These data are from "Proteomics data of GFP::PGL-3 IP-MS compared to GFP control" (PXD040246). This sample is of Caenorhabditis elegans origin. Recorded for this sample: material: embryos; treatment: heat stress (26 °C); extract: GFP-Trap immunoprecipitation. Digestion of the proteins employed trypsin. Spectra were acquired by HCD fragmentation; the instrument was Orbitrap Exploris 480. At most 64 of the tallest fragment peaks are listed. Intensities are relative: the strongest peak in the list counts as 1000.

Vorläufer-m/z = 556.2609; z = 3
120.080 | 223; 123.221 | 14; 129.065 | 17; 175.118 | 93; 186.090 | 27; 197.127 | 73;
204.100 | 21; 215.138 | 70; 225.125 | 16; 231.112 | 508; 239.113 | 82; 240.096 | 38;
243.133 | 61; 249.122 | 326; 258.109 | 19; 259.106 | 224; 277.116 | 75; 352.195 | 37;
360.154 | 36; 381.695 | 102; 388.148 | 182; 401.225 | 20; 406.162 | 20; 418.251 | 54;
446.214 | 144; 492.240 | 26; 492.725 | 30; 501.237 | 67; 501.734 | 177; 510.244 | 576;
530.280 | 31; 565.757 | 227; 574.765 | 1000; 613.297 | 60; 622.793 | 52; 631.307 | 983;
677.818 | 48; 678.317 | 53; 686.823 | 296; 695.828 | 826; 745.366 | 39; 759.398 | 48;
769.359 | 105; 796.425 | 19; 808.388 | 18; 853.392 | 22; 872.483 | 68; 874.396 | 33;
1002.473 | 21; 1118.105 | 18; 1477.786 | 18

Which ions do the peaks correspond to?
y9²⁺: 574.765
y10²⁺: 631.307
y11²⁺: 695.828
y8²⁺: 510.244
a2: 249.122
y11-H2O²⁺: 686.823
y9-H2O²⁺: 565.757
b2-H2O: 259.106
Imm-F: 120.080
b3-H2O: 388.148
y8-NH3²⁺: 501.734
y7²⁺: 446.214
y12²⁺: 769.359
y6²⁺: 381.695
y1: 175.118
b2: 277.116
internal EL-CO: 215.138
internal EL: 243.133
y3: 418.251
y10-NH3²⁺: 622.793
internal EQ-H2O: 240.096
y7-NH3: 874.396
b3: 406.162
y3-NH3: 401.225
internal EQ: 258.109

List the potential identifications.
EFELEQENTESRR [confident]

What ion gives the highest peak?
m/z 574.765, ion y9²⁺, the last 9 residues (EQENTESRR), charge 2+.

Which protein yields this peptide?
Vitellogenin-1 (vit-1, P55155), residues 1050 to 1062; it is shared, with other genes numbering 1.

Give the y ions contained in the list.
y1, y3, y6, y7, y8, y9, y10, y11 and y12.